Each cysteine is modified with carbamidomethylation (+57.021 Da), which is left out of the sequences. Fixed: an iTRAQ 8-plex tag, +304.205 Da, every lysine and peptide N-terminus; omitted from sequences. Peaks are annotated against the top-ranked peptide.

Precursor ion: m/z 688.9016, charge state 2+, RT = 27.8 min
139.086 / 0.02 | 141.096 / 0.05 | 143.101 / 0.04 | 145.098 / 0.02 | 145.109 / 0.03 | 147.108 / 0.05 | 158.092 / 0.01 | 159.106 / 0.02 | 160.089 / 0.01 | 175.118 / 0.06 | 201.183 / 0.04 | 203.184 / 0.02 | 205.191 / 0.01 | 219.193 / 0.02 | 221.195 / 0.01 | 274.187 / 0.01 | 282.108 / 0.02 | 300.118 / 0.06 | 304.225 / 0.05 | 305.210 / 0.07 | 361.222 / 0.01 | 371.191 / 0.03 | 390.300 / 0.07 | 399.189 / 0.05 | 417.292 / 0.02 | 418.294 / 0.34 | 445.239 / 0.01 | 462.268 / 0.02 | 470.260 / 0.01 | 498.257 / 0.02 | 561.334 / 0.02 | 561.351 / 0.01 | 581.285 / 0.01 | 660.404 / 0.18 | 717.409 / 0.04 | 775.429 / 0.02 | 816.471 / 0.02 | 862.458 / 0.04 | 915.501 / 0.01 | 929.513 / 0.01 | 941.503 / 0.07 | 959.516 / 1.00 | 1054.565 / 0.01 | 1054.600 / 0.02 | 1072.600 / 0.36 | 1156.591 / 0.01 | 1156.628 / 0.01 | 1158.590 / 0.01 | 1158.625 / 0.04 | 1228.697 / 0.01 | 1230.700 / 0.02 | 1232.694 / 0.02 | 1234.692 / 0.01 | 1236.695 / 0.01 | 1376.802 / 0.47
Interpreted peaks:
m/z 959.52: y9
m/z 1376.80: p
m/z 418.29: b1
m/z 660.40: y6
m/z 305.21: cleaved tag
m/z 941.50: y9-H2O
m/z 390.30: a1
m/z 300.12: int. PSD
m/z 175.12: y1
m/z 399.19: int. PSDV
m/z 862.46: y8
m/z 717.41: b4
m/z 498.26: int. PSDVV
m/z 775.43: y7
m/z 462.27: y4
m/z 561.33: y5
m/z 282.11: int. PSD-H2O
m/z 816.47: b5
m/z 361.22: y3
m/z 445.24: y4-NH3
m/z 274.19: y2
m/z 158.09: y1-NH3
Proposed sequence: LPSDVVTSVR
Estimated confidence: very high
Calculated mass: 1375.7978 Da; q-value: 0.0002; Protein match: Ornithine aminotransferase, mitochondrial (Oat, P29758); Taxon: Mus musculus; Precursor neutral mass: 1375.789 Da

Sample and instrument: Sample: Mus musculus. The sample: material: cultured fibroblast cells; time: 24 h treatment; medium: DMEM with 10% fetal bovine serum; mixed in run: normal NIH-3T3 and Ras-transformed NIH-3T3 cells treated with vehicle (DMSO), geldanamycin, PU-H71 or pochoxime A. The proteins were cleaved with trypsin. Source instrument: TripleTOF 5600.